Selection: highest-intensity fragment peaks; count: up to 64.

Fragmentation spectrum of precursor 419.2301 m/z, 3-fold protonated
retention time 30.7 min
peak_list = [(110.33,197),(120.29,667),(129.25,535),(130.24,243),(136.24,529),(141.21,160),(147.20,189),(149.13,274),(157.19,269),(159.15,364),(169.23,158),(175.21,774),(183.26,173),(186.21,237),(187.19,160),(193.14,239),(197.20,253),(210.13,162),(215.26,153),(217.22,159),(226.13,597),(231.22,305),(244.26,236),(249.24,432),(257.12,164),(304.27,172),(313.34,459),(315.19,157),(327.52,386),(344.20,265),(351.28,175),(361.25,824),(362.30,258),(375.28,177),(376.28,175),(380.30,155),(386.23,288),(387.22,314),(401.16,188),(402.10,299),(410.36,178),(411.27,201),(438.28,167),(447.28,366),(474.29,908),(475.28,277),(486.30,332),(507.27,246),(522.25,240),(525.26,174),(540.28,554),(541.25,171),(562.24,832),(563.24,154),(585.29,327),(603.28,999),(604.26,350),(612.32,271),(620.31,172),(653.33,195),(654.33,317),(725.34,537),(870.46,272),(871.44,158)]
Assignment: AGKEPGLQ(deam)IWR
Confidence: 0.98
Mods: deamidation on Q8
Calculated monoisotopic mass: 1254.6721 Da
Explained intensity: 42%
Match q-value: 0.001
Neutral mass: 1254.668 Da
Order not shown by the fragments: A1-K3
Peak identities:
603.28: y4
474.29: y3
361.25: y2
175.21: y1
540.28: b6
129.25: b3^2
327.52: b7^2
159.15: imm(W)
604.26: y4 iso1
585.29: y4-H2O
387.22: y6^2
386.23: b4
475.28: y3 iso1
870.46: y7
344.20: y2-NH3
362.30: y2 iso1
522.25: b6-H2O
653.33: b7
257.12: b3
871.44: y7 iso1

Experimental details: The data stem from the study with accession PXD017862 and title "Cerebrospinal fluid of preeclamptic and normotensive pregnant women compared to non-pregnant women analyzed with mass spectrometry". The sample originates from Homo sapiens. Sample conditions: material: cerebrospinal fluid. Cleavage enzyme: trypsin. Setup: Orbitrap Fusion Lumos, HCD. Fragment m/z values are accurate only to about 0.5.